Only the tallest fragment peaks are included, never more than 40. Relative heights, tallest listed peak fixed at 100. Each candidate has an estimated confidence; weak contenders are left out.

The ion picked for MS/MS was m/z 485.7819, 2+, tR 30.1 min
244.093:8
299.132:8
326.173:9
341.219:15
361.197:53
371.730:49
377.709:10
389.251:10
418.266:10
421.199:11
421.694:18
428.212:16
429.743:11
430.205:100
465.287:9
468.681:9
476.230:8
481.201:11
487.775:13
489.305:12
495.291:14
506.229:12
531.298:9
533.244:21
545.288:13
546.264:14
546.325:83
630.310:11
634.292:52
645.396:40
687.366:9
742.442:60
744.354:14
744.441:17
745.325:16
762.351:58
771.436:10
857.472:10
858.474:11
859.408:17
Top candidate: IDPVGAVATK, 0.99
Mods: none; Formula: C43H75N11O14; Matched intensity: 33%
Marked peaks: b3 = 326.17, y8^2 = 371.73, y4 = 418.27, y5 = 489.31, internal-PVGAVA = 495.29, y6 = 546.33, y7 = 645.40, y8 = 742.44, y9 = 857.47

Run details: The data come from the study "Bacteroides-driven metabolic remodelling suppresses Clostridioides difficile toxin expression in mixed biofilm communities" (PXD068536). The sample was taken from Phocaeicola dorei CL02T00C15. Experimental condition: strain: CL02T00C15; medium: SAB+ broth. enzyme=trypsin. The data come from timsTOF Pro.